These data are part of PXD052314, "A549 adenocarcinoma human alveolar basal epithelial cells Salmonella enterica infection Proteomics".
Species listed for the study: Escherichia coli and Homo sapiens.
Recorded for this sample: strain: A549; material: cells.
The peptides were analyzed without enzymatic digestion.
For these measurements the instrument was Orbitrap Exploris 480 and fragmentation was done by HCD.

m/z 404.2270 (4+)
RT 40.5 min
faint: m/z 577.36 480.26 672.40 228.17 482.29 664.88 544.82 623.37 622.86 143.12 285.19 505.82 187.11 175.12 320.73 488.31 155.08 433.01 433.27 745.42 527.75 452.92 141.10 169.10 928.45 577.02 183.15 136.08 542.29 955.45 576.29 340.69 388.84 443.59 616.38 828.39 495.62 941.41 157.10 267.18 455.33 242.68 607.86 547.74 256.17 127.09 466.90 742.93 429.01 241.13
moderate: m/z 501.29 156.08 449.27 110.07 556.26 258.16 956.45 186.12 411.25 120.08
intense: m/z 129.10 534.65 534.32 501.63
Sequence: NKVEAIDVEEAKRL
Probability correct: 0.90
Molecular formula: C69H120N20O24; Theoretical neutral mass: 1612.8784 Da; Mass error: +0.3 ppm; Protein: DNA replication licensing factor MCM4 (MCM4, P33991); Order not shown by the fragments: N1-A5, D7-V8, E10-L14
Peak labels: [(480.26, "y8^2+"), (542.29, "b5"), (616.38, "y5"), (745.42, "y6")]